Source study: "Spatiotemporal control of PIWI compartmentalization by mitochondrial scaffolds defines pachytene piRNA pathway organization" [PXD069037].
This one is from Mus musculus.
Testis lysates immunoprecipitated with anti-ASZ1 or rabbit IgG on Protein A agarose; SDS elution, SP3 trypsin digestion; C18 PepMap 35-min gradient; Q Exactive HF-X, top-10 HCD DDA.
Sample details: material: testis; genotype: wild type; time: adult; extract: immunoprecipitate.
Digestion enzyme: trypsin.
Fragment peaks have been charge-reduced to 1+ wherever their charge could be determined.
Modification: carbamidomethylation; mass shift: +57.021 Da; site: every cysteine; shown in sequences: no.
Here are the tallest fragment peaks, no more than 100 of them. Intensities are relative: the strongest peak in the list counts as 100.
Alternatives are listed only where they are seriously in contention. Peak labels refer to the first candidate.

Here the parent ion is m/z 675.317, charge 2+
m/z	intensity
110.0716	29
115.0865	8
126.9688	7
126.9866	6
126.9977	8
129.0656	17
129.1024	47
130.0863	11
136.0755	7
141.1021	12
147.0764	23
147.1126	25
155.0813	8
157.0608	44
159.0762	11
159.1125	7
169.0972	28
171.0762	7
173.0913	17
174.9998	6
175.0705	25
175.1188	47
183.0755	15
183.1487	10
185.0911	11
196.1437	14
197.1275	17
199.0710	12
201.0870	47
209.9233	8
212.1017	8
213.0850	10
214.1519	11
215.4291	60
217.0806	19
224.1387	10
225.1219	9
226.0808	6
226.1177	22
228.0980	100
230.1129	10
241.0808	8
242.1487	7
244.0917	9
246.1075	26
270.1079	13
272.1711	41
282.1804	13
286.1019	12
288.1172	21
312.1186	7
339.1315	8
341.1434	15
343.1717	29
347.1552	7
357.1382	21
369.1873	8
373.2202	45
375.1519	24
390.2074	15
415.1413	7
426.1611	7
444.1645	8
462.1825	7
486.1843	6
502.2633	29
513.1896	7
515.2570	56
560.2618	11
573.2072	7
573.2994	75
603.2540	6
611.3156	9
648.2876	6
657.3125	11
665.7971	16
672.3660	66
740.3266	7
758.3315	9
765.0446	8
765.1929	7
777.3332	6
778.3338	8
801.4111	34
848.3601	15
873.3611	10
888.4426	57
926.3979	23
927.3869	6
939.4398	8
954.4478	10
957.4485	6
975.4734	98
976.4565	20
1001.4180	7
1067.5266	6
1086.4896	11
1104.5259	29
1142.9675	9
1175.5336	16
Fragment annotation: 175.1188 (y1 +R), 272.1711 (y2 +P), 373.2202 (y3 +T), 502.2633 (y4 +E), 573.2994 (y5 +A), 672.3660 (y6 +V), 801.4111 (y7 +E), 888.4426 (y8 +S), 975.4734 (y9 +S), 1104.5259 (y10 +E), 1175.5336 (y11 +A), 175.0705 (b2 +SS), 246.1075 (b3 +A), 375.1519 (b4 +E), 462.1825 (b5 +S), 777.3332 (b8 +SEV), 848.3601 (b9 +A), 957.4485 (y9-H2O), 1086.4896 (y10-H2O), 157.0608 (b2-H2O), 228.0980 (b3-H2O), 357.1382 (b4-H2O), 444.1645 (b5-H2O), 147.0764 (a2), 347.1552 (a4), 159.0762 (SA internal), 173.0913 (AE-CO internal), 183.0755 (AE-H2O internal), 199.0710 (ES-H2O internal), 201.0870 (AE internal), 217.0806 (ES internal), 270.1079 (SAE-H2O internal), 288.1172 (SAE internal)
Peptide candidates:
* SSAESSEVAETPR, probability 0.90
Modifications: none
Formula: C53H88N16O25
Monoisotopic mass: 1348.6107 Da
Bond coverage: 11 of 12
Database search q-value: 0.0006
Organism: Mus musculus
Observed mass: 1348.619 Da